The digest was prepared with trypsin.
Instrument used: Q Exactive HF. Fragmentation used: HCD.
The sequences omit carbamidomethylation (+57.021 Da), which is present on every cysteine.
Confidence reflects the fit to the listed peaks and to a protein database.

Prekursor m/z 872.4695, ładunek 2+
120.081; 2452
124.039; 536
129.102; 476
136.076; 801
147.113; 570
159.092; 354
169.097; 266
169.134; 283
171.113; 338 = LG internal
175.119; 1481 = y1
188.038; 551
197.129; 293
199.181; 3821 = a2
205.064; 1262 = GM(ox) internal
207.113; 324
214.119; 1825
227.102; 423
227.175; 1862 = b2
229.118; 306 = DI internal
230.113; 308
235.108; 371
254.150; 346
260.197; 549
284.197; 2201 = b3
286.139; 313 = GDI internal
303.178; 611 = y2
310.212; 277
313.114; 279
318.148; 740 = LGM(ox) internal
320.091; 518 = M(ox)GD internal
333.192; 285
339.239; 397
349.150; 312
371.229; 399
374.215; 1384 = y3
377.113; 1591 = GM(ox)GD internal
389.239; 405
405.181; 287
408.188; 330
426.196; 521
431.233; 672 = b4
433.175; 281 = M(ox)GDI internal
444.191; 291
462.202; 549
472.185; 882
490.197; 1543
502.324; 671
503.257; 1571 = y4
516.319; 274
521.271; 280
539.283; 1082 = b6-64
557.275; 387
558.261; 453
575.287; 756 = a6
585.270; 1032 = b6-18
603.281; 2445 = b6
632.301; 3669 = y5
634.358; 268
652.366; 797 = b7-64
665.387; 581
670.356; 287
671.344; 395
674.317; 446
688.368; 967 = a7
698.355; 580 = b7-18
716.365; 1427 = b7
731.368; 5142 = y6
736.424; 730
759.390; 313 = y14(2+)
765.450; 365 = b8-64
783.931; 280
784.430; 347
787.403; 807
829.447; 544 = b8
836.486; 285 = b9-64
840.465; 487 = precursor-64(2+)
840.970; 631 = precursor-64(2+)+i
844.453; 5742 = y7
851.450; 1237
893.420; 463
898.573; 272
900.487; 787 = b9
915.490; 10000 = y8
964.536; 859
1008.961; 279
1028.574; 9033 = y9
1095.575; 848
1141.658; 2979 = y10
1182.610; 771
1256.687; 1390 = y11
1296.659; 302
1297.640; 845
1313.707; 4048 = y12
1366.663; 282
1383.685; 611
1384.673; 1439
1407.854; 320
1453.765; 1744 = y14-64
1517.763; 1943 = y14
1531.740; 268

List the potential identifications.
ILGM(ox)GDILALVEEAQR [99%]

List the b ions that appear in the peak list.
b2, b3, b4, b6, b7, b8 and b9.

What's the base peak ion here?
The signal at m/z 915.490 corresponds to y8, namely the last 8 residues (ALVEEAQR), charge 1+.

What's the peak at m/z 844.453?
The peak at m/z 844.453 is y7: the last 7 residues (LVEEAQR), charge 1+.

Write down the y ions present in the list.
y1, y2, y3, y4, y5, y6, y7, y8, y9, y10, y11, y12 and y14.